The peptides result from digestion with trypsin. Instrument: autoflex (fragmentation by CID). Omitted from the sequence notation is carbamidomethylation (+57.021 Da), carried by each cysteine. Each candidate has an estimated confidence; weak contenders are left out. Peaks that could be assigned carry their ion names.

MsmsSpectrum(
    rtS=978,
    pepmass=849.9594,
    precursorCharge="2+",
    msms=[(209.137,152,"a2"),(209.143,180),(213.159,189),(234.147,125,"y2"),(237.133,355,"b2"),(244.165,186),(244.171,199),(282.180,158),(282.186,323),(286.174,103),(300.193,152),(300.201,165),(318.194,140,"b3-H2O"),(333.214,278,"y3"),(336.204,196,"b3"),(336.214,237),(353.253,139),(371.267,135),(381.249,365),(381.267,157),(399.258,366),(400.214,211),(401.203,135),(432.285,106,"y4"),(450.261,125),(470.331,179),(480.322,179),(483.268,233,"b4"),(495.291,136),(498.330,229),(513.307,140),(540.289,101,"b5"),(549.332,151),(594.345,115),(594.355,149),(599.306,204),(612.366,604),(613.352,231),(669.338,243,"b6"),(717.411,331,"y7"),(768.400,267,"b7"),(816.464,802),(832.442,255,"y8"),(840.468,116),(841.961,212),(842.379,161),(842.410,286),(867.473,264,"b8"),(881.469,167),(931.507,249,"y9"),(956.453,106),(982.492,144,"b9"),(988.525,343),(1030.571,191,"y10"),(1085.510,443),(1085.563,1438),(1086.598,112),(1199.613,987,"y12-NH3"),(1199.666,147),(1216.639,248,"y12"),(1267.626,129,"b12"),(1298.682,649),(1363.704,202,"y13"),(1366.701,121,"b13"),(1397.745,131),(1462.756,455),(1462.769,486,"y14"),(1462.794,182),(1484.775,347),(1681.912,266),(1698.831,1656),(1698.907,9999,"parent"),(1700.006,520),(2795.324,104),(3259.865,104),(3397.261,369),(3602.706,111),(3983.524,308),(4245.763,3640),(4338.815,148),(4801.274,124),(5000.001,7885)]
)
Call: HVVFGEVVDGLDVVSK (90%)
Mods: none; Molecular formula: C77H123N19O24; Mass error: +3.2 ppm; Cleavages seen: 11 of 15; Order not fixed by the main ion series: H1-V2, G10-D12, S15-K16